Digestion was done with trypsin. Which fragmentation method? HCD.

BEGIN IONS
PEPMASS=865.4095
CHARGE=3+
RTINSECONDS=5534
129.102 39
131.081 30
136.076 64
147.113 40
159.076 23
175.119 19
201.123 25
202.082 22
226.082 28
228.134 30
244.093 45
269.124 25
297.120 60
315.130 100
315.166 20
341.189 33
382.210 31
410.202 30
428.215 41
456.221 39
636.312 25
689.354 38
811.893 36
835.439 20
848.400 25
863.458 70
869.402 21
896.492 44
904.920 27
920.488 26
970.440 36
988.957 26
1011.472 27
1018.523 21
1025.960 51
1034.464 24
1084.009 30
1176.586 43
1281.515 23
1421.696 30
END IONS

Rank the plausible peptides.
- ENALVQMADGNQAQLAM(+15.99)SHLN(+0.98)GHK (95%)

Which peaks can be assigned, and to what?
129.102 y1-H2O, 147.113 y1, 226.082 b2-H2O, 228.134 internal VQ, 244.093 b2, 297.120 b3-H2O, 315.130 b3, 341.189 y3, 410.202 b4-H2O, 428.215 b4, 456.221 y4, 811.893 y15++, 869.402 y16++, 904.920 y17++, 970.440 y18++, 1011.472 y9, 1025.960 y19-NH3++, 1034.464 y19++, 1084.009 y20++

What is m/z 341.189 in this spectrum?
The ion y3 accounts for m/z 341.189: the last 3 residues (GHK), charge 1+.

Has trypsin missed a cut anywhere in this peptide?
No missed sites.